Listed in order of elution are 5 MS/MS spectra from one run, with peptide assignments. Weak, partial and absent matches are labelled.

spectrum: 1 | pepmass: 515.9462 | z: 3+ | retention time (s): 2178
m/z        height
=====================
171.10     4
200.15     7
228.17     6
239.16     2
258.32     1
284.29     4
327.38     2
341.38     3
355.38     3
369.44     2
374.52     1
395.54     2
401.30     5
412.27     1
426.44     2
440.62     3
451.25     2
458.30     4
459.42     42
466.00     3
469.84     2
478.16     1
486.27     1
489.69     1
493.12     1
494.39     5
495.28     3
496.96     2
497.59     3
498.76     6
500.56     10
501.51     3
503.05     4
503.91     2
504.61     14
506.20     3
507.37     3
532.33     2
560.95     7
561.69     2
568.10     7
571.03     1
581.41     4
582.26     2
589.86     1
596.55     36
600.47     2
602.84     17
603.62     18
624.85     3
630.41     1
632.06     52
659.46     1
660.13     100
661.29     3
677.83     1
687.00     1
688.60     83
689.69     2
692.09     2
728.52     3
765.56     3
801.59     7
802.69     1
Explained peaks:
171.10  b2
284.29  b3
458.30  b9^2
459.42  y13^3
560.95  y10^2
596.55  y11^2
632.06  y12^2
688.60  y13^2
Top candidate: GILAADE[Carbamidomethyl]STGSIAKR
Probability: 20%
Also possible: GILAAD[Carbamidomethyl]ESTGSIAKR - 10%; GILAADESTGSIAK[Carbamidomethyl]R - 5%
Neutral mass: 1544.817 Da

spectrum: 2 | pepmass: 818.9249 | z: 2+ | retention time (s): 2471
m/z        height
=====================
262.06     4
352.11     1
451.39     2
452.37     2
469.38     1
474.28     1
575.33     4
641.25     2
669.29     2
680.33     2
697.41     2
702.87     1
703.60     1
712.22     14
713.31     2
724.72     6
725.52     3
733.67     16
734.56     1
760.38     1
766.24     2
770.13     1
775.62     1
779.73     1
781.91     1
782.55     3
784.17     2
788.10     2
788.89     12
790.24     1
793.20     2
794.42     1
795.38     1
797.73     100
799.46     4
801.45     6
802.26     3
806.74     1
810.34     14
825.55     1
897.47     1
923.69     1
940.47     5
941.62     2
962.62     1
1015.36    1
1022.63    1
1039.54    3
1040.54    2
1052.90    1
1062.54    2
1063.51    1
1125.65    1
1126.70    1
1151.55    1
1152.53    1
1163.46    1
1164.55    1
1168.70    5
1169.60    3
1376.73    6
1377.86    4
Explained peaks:
575.33  y5
712.22  y6
713.31  y6 13C
733.67  y13^2
940.47  y8
941.62  y8 13C
1039.54  y9
1040.54  y9 13C
1062.54  b10
1063.51  b10 13C
1168.70  y10
1169.60  y10 13C
Top candidate: GNPTVEVDLHTAK[Carbamyl]GR
Probability: 90%
Mods: carbamylation on K13
Share of listed intensity explained: 21%
Neutral mass: 1635.835 Da

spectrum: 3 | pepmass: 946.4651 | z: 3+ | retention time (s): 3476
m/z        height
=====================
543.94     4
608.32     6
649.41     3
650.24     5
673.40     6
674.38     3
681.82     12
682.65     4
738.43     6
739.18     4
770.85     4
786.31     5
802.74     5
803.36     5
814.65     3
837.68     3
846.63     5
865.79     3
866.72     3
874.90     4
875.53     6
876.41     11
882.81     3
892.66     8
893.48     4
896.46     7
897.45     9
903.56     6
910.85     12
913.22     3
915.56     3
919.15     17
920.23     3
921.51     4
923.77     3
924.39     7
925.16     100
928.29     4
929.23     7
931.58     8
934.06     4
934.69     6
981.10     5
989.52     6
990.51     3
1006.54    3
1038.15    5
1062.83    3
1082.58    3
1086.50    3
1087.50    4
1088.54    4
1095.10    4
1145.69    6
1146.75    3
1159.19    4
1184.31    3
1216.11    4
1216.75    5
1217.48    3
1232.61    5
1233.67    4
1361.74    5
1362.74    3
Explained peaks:
649.41  y6
681.82  b11^2 or y13^2
786.31  b7
874.90  b15^2
876.41  y8
897.45  b24^3
924.39  b16^2
989.52  y9
990.51  y9 13C
1082.58  y19^2
1086.50  b9
1145.69  y11
1146.75  y11 13C
1232.61  y12
1233.67  y12 13C
1361.74  y13
1362.74  y13 13C
Top candidate: TREGNDLYHEM[Oxidation]IESGVINLKDATSK with an M+1 precursor
Probability: 90%
Mods: oxidation on M11
Share of listed intensity explained: 23%
Neutral mass: 2836.373 Da (M+1 peak)

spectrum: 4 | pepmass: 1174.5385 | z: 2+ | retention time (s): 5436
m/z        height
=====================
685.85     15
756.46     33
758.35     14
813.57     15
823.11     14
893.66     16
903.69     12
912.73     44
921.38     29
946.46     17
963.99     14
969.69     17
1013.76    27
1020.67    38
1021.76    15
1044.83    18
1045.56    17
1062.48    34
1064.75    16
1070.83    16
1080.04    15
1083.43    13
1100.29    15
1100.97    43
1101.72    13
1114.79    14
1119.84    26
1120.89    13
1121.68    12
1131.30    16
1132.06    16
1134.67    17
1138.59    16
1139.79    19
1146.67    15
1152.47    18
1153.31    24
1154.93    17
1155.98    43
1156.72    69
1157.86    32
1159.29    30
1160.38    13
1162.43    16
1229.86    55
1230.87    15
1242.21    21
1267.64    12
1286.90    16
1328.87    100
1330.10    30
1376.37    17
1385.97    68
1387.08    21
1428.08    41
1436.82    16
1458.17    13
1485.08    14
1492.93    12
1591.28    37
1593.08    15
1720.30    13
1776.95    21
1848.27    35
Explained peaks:
756.46  y6
758.35  b7
893.66  a8
903.69  b8-18
912.73  y8
1013.76  y9
1020.67  b9
1021.76  b9 13C
1100.97  y10
1119.84  b10
1120.89  b10 13C
1229.86  y11
1328.87  y12
1428.08  y13
1436.82  b13
1593.08  b15
1720.30  y15
1848.27  y17
Top candidate: [Carbamidomethyl]-WGEAGAEYVVESTGVFTTMEK
Probability: 65%
Also possible: WGEAGAE[Carbamidomethyl]YVVESTGVFTTMEK - 5%
Neutral mass: 2347.062 Da

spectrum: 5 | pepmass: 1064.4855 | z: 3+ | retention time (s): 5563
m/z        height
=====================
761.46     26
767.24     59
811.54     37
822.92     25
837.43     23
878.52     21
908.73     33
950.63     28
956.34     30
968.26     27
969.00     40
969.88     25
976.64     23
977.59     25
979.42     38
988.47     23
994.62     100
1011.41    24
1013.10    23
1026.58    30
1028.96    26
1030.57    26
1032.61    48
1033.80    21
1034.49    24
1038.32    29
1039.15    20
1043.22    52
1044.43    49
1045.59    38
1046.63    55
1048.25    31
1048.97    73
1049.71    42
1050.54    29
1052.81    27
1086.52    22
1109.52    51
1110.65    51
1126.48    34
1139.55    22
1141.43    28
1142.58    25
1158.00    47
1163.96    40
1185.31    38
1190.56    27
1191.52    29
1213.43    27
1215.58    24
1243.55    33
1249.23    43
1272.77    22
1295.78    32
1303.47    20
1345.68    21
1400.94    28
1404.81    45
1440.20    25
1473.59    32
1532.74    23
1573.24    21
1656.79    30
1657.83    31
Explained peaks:
761.46  y7
767.24  b14^2
878.52  y15-18^2
908.73  y8
1026.58  b18^2
1030.57  y27^3
1139.55  y10
1215.58  b21^2
1404.81  y24^2
1440.20  y25^2
1532.74  b14
Top candidate: TPLAGQQFTSRDDDPYC[Carbamidomethyl]VAC[Carbamidomethyl]FGELFAPK with an M+1 precursor
Probability: 15%
Also possible: TPLAGQ[Deamidated]QFTSRDDDPYC[Carbamidomethyl]VAC[Carbamidomethyl]FGELFAPK - 15%; TPLAGQQ[Deamidated]FTSRDDDPYC[Carbamidomethyl]VAC[Carbamidomethyl]FGELFAPK - 15%
Neutral mass: 3190.435 Da (M+1 peak)

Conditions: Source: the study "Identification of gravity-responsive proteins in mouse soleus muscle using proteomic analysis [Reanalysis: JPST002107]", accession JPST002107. Taxon: Mus musculus. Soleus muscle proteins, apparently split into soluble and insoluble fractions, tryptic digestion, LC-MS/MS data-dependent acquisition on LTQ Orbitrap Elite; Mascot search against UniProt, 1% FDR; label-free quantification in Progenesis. The protein sample was treated with trypsin for digestion. For these measurements the instrument was LTQ Orbitrap Elite and fragmentation was done by CID. Low-resolution MS/MS; allow 0.5 m/z on fragment masses.